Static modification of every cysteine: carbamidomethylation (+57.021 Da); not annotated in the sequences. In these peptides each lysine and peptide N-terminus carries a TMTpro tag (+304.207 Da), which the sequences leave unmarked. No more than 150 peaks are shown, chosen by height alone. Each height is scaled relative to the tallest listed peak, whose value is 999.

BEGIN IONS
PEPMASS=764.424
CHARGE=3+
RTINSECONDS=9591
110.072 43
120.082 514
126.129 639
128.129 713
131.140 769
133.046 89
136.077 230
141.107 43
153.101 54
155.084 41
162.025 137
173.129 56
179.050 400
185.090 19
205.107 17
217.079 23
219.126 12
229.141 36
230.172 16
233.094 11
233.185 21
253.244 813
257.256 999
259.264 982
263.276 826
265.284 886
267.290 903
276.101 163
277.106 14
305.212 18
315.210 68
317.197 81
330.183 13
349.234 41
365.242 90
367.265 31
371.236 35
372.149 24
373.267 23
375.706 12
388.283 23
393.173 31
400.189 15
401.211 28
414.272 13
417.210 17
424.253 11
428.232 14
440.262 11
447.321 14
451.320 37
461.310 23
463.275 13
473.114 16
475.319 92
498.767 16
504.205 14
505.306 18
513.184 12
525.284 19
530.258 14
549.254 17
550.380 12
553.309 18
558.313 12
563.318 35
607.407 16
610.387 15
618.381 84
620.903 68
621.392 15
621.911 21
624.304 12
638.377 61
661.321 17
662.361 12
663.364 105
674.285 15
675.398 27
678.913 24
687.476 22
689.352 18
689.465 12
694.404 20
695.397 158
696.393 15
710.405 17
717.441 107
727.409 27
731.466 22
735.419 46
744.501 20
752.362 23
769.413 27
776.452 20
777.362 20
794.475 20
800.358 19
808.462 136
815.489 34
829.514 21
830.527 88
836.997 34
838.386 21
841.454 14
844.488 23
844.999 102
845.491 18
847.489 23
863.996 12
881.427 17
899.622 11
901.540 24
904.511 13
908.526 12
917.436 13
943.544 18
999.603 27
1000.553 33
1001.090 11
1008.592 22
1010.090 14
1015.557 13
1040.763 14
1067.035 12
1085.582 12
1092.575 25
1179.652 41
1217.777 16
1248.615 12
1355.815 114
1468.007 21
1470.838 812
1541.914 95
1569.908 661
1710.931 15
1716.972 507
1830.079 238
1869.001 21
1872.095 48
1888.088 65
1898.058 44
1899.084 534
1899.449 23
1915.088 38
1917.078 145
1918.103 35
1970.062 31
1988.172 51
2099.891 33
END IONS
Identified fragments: y1 +C (179.050), y2 +P (276.101), b2 +GL (475.319), b3 +Y (638.377), b4 +G (695.397), b6 2+ +IK (620.903), b7 +D (1355.815), b8 +D (1470.838), b9 +V (1569.908), b10 +F (1716.972), b11 +L (1830.079), b12 +S (1917.078), b13 2+ +V (1008.592), b8-NH3 2+ (727.409), b9-H2O 2+ (776.452), b12-H2O (1899.084), a2 (447.321), a3 (610.387), a9 (1541.914), int. KDD (663.364), imm. F (120.082), imm. Y (136.077), whole tag (305.212), reporter ion (126.129), reporter ion (128.129), reporter ion (131.140), y2 isotope (277.106)
Plausible peptides: {"GLYGIKDDVFLSVPC": 0.99}
Modifications: only the fixed ones; Formula: C93[13C]14H169N19[15N]4O29S; Calculated mass: 2290.2528 Da; Bond coverage: 12 of 14; Termini: one end was not made by the enzyme

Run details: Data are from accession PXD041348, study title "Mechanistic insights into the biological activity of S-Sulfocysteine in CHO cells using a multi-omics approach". The material is from Cricetulus griseus. The protease used was trypsin. Acquisition was done on timsTOF Pro.